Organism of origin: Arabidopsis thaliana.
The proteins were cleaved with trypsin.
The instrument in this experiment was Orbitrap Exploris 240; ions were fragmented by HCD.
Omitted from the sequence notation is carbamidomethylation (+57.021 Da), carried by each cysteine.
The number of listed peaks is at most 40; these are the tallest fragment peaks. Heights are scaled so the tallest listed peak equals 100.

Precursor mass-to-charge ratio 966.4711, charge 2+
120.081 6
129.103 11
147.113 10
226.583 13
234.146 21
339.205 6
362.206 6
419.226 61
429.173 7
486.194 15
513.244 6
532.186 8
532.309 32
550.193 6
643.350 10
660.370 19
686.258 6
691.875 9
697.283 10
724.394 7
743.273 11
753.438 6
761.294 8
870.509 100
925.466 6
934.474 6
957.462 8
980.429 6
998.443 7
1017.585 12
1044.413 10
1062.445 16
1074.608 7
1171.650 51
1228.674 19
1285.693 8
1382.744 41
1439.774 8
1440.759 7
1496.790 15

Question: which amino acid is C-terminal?
K = lysine.

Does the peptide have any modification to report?
Yes, the peptide carries oxidation on M5.

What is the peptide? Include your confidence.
{"SSGGM(+15.99)GGPGGPGFPLQIGQSK": 0.99}

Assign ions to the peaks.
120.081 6 imm F
129.103 11 y1-H2O+
147.113 10 y1+
226.583 13 unknown
234.146 21 y2+
339.205 6 PLQ internal
362.206 6 y3+
419.226 61 y4+
429.173 7 b6-CH4SO+
486.194 15 b7-CH4SO+
513.244 6 PGGPGF internal
532.186 8 b7-H2O+
532.309 32 y5+
550.193 6 b7+
643.350 10 y13++
660.370 19 y6+
686.258 6 b9-H2O+
691.875 9 y14++
697.283 10 unknown
724.394 7 unknown
743.273 11 b10-H2O+
753.438 6 unknown
761.294 8 b10+
870.509 100 y8+
925.466 6 unknown
934.474 6 precursor-CH4SO++
957.462 8 precursor-H2O++
980.429 6 unknown
998.443 7 b13-CH4SO+
1017.585 12 y9+
1044.413 10 b13-H2O+
1062.445 16 b13+
1074.608 7 y10+
1171.650 51 y11+
1228.674 19 y12+
1285.693 8 y13+
1382.744 41 y14+
1439.774 8 y15+
1440.759 7 unknown
1496.790 15 y16+

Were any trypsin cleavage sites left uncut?
None.

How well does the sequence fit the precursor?
From the calculated m/z, 966.4676, an error of +3.6 ppm follows.